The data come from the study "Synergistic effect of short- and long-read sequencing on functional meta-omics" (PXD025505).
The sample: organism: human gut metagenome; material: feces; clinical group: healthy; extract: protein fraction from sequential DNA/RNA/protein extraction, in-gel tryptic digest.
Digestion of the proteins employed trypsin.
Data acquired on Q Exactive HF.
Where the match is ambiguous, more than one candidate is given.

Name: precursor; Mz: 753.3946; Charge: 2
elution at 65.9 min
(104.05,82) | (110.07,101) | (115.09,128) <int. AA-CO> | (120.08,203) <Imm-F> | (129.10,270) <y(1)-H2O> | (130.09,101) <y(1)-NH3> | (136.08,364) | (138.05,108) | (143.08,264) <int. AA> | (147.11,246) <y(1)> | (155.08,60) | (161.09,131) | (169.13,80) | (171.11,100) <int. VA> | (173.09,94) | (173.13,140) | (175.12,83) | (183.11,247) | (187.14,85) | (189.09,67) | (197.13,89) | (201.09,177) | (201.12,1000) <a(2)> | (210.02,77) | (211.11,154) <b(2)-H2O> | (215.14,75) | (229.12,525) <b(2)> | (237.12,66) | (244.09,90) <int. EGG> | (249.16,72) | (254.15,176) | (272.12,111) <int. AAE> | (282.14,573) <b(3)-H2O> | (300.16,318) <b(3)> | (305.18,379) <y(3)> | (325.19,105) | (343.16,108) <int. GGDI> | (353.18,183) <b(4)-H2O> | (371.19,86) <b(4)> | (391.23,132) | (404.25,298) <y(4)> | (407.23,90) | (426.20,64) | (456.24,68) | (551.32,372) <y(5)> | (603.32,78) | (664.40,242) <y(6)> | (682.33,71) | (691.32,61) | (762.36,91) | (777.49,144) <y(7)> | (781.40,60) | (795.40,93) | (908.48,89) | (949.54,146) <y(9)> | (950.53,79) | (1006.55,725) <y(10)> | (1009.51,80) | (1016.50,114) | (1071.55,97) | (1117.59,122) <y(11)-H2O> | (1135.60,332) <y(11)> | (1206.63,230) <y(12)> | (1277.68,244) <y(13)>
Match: EVAAEGGDILFVGTK (confidence 0.99)
Chemical formula: C67H108N16O23
Calculated monoisotopic mass: 1504.7773 Da
Precursor error: -1.8 ppm
Neutral mass: 1504.775 Da
Order taken from the database: E1-V2, G7-D8, G13-T14